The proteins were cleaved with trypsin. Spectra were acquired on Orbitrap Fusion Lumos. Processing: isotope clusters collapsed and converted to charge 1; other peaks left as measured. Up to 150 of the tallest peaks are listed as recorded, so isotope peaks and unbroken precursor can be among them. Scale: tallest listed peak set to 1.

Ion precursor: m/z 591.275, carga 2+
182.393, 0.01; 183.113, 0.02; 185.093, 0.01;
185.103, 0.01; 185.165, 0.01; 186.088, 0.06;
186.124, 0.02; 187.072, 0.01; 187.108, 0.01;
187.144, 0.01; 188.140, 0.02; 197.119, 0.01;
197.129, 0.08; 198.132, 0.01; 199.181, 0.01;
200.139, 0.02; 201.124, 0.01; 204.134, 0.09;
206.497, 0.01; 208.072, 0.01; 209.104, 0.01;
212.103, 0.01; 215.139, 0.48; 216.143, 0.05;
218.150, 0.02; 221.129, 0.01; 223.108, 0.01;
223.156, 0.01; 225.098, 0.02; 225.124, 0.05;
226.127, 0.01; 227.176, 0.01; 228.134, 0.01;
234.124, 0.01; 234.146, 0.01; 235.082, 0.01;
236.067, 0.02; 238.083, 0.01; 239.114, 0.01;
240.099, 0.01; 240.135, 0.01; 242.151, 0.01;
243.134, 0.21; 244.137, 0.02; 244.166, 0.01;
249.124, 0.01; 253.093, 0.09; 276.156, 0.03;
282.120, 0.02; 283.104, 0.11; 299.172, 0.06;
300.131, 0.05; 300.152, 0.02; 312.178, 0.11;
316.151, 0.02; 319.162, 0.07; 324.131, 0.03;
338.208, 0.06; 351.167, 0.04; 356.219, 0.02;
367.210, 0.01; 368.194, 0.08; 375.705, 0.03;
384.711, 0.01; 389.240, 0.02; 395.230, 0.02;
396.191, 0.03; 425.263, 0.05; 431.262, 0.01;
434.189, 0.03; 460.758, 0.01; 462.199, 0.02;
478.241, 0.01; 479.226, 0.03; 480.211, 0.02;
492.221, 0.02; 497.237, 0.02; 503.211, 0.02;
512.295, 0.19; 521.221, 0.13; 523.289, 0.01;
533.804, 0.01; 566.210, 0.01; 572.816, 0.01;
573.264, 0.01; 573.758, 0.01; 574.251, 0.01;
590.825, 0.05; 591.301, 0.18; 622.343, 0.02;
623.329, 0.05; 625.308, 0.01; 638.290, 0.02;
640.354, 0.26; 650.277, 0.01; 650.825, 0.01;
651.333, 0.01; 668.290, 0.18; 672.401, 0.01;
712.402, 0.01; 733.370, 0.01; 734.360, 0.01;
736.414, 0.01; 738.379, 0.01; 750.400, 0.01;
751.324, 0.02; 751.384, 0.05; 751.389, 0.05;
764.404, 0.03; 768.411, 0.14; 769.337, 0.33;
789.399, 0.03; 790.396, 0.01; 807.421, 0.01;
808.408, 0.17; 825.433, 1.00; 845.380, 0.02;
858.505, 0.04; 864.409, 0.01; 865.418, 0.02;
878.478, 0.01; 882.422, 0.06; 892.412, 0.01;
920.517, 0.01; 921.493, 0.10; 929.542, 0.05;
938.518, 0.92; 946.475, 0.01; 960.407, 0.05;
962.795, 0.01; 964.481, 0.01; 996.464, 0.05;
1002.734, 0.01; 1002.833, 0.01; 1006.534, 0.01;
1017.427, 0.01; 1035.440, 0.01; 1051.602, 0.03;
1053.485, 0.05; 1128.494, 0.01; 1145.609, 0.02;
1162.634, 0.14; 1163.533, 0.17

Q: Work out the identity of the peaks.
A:
  769.337 y7+
  668.290 y6+
  521.221 y5+
  283.104 b3-NH3+
  204.134 y2+
  319.162 y3+
  882.422 y8+
  186.088 b2+
  996.464 y9+
  960.407 b9-H2O+
  300.131 b3+
  1053.485 y10+
  434.189 y4+
  396.191 b4-NH3+
  497.237 b5-NH3+
  282.120 b3-H2O+
  845.380 b8-H2O+
  186.124 y2-H2O+
  751.324 y7-H2O+
  503.211 y5-H2O+
  650.277 y6-H2O+
  1017.427 b10-H2O+
  1035.440 b10+
  864.409 y8-H2O+
  187.108 y2-NH3+

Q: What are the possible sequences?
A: QGNITFSDDGK
Probability correct: 0.99
Runners-up: none

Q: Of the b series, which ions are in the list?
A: b2, b3 and b10.

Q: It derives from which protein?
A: Periodic tryptophan protein 2 (PWP2, P25635), residues 17 to 27.

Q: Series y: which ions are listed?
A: y2, y3, y4, y5, y6, y7, y8, y9 and y10.

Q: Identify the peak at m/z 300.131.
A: m/z 300.131 is due to b3+, that is, the first 3 residues (QGN), charge 1+.